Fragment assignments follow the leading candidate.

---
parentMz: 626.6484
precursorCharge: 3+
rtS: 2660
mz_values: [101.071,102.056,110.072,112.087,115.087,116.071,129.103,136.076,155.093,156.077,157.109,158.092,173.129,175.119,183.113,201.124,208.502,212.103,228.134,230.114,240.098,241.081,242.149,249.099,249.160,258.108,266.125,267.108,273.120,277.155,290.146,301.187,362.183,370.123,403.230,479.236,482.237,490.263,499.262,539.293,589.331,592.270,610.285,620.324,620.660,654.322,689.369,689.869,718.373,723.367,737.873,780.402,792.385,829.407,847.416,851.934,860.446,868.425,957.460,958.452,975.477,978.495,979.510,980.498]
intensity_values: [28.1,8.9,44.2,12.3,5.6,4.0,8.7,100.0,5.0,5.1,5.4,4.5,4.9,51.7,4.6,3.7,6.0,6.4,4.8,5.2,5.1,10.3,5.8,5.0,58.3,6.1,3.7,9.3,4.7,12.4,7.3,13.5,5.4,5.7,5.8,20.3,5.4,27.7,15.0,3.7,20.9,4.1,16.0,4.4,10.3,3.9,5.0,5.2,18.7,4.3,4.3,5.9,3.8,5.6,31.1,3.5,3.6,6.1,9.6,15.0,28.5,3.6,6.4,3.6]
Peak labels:
102.06 → Imm-E
110.07 → Imm-H
129.10 → y1-H2O+
249.10 → b2-H2O+
267.11 → b2+
301.19 → y3+
362.18 → b6++
539.29 → y5+
592.27 → b5-H2O+
610.29 → b5+
654.32 → y6+
723.37 → b6+
792.39 → b7-H2O+
868.43 → y8+
First choice: HELTEISTVDVDTHPGK - 90%
Mods: none
Mass error: +3.6 ppm
Cleavages seen: 7 of 16
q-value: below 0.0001
Taxon: Felis catus
Stretches of unproven order: H1-E2, L3-E5, S7-V9, D10-V11, T13-H14, P15-K17
Likely also present: YLQEEVSIDR/2 at m/z 626.32, with y1+ 175.12, b2+ 277.16, y2+ 290.15, y3+ 403.23, y4+ 490.26, y5+ 589.33, y6+ 718.37, y7+ 847.42, y8+ 975.48

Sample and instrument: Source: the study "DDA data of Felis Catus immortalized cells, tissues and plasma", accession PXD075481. Taxon: Felis catus. Experimental condition: material: brain tissue; health: healthy. Digestion enzyme: trypsin. Peptides were fragmented with HCD and the spectra were recorded on Q Exactive HF.